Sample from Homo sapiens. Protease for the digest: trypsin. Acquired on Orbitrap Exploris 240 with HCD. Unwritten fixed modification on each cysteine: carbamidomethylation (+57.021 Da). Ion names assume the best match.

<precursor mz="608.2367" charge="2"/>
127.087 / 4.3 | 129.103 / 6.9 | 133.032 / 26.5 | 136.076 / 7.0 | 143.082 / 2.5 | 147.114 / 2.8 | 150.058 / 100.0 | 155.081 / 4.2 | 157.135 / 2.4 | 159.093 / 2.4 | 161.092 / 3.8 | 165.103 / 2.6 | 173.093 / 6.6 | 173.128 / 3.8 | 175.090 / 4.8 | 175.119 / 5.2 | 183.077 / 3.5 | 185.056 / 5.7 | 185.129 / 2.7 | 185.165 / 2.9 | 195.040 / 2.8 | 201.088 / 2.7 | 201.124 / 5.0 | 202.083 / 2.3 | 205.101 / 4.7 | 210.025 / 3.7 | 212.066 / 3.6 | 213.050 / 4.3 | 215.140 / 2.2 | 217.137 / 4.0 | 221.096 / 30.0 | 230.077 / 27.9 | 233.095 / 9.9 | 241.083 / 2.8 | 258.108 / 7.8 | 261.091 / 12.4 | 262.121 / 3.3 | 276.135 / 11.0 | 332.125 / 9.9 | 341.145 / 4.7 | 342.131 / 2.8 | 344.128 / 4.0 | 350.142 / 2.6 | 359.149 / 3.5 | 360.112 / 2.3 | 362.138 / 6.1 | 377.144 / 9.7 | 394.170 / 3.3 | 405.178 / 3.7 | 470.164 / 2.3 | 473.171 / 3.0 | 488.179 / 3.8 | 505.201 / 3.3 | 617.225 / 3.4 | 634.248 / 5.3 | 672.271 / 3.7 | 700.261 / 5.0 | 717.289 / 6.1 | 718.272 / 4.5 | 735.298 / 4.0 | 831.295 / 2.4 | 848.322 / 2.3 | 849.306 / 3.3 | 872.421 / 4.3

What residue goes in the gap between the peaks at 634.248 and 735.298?
The difference is 101.050, which corresponds to threonine (T), residue mass 101.048.

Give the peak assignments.
150.058 (y1 +M), 221.096 (y2 +A), 350.142 (y3 +E), 230.077 (b2 +DN), 377.144 (b3 +F), 505.201 (b4 +Q), 634.248 (b5 +E), 735.298 (b6 +T), 332.125 (y3-H2O), 212.066 (b2-H2O), 213.050 (b2-NH3), 488.179 (b4-NH3), 617.225 (b5-NH3), 717.289 (b6-H2O), 718.272 (b6-NH3), 848.322 (b7-H2O), 849.306 (b7-NH3), 202.083 (a2), 173.093 (EA-CO internal), 183.077 (EA-H2O internal), 201.088 (EA internal), 205.101 (TM-CO internal), 233.095 (TM internal), 258.108 (QE internal), 261.091 (ME internal), 262.121 (NF internal), 276.135 (FQ internal), 344.128 (ETM-H2O internal), 362.138 (ETM internal), 405.178 (FQE internal)

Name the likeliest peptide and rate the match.
DNFQETMEAM
Confidence in the match: confident, 99%

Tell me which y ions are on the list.
y1, y2 and y3.

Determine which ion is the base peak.
You are looking at y1 at m/z 150.058, which corresponds to the last residue (M), charge 1+.

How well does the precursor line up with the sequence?
The error is +0.4 ppm relative to the theoretical m/z of 608.2365.